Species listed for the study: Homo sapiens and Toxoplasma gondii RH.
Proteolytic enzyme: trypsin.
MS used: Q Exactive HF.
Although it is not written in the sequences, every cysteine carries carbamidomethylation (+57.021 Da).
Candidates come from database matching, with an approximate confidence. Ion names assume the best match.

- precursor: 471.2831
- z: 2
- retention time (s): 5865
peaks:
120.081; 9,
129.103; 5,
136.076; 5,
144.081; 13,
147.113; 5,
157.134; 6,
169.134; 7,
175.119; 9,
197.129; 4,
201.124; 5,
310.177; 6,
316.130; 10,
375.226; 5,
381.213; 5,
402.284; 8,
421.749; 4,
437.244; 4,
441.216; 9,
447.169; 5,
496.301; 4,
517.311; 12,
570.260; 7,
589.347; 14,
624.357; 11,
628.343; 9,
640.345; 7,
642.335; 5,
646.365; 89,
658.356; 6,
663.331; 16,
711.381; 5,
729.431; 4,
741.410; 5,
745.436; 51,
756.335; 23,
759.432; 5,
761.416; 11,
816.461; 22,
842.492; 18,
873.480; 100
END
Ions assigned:
immonium F	120.08
a2	169.13
y1	175.12
b2	197.13
y8++	421.75
y5	589.35
y6	646.37
y7	745.44
y8	842.49
Match: VPVGPLFGR
Confidence: 99%
PTMs: none
Molecular formula: C45H72N12O10
Calculated mass: 940.5494 Da
Error: +2.3 ppm
Matched intensity: 38%
Backbone bonds with an ion: 5 of 8
Protein's organism: Toxoplasma gondii
Precursor neutral mass: 940.552 Da
Residues whose order the peaks leave open: P5-G8